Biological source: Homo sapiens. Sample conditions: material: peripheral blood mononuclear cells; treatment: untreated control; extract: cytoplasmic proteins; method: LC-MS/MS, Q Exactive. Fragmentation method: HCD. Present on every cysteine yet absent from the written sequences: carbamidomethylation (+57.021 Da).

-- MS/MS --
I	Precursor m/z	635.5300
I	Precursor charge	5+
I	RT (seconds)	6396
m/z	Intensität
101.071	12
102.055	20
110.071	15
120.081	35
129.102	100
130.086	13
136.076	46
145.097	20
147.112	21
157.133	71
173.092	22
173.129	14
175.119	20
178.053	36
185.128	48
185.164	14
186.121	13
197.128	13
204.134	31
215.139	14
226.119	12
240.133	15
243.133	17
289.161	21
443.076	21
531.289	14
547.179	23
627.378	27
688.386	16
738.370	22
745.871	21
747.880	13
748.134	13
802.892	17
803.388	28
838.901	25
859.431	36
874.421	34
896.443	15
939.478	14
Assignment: LATALQKLEEAEKAADESERGMKVIESRA - possible, 60% or something unlisted - possible, 40%
Ion assignments:
101.071,immonium Q
102.055,immonium E
157.133,a2
185.128,b2
859.431,y23+++